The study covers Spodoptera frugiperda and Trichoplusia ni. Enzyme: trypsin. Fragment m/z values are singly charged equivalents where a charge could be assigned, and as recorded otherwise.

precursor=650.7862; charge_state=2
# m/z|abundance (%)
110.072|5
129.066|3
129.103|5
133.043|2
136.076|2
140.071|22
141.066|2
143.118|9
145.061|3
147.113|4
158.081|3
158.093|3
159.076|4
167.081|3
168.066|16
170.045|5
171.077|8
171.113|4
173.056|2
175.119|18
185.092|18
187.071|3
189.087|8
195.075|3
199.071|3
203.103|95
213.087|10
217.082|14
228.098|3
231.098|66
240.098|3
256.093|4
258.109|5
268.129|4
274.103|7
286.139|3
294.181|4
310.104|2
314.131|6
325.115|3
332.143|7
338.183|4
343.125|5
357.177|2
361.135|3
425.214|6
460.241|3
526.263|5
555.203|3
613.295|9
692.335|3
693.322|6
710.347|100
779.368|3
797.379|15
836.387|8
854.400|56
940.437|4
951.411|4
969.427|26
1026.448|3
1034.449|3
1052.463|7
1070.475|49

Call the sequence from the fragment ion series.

The precursor ion (m/z 650.7862, charge 2+) has a neutral mass of 1299.558 Da.

The y ions, taken from the C-terminus, build up from water plus a proton (19.018):
y1 175.119: +156.101 = R
y2 338.183: +163.064 = Y
y3 425.214: +87.031 = S
y4 526.263: +101.049 = T
y5 613.295: +87.032 = S
y6 710.347: +97.052 = P
y7 797.379: +87.032 = S
y8 854.400: +57.021 = G
y9 969.427: +115.027 = D
y10 1070.475: +101.048 = T
The whole peptide (MH+) lies 230.09 above the last y ion, matching possibly E + T, or M + V

Stepping through the b ions from the N-terminus, beginning from a proton (1.007):
b2 231.098: +230.091 = possibly E + T, or M + V
b3 332.143: +101.045 = T

The steps fix <gap 230.091>TDGSPSTSYR, where a mass stands for residues that they leave open.

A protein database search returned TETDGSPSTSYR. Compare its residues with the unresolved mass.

230.091 Da is TE, whose residues add up to 230.090.
The peptide's calculated mass is 1299.558 Da.

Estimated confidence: very high, 99%
Matched peaks: 136.076 is Imm-Y, 145.061 is int. GS, 158.093 is y1-NH3+, 167.081 is int. SP-H2O, 171.077 is int. ST-H2O, 173.056 is int. DG, 175.119 is y1+, 185.092 is int. SP, 189.087 is int. ST, 199.071 is int. TD-H2O, 203.103 is a2+, 213.087 is b2-H2O+, 217.082 is int. TD, 231.098 is b2+, 256.093 is int. TDG-H2O, 268.129 is int. PST-H2O, 274.103 is int. TDG, 286.139 is int. PST, 314.131 is b3-H2O+, 332.143 is b3+, 338.183 is y2+, 361.135 is int. TDGS, 425.214 is y3+, 526.263 is y4+, 613.295 is y5+, 692.335 is y6-H2O+, 693.322 is y6-NH3+, 710.347 is y6+, 779.368 is y7-H2O+, 797.379 is y7+, 836.387 is y8-H2O+, 854.400 is y8+, 951.411 is y9-H2O+, 969.427 is y9+, 1052.463 is y10-H2O+, 1070.475 is y10+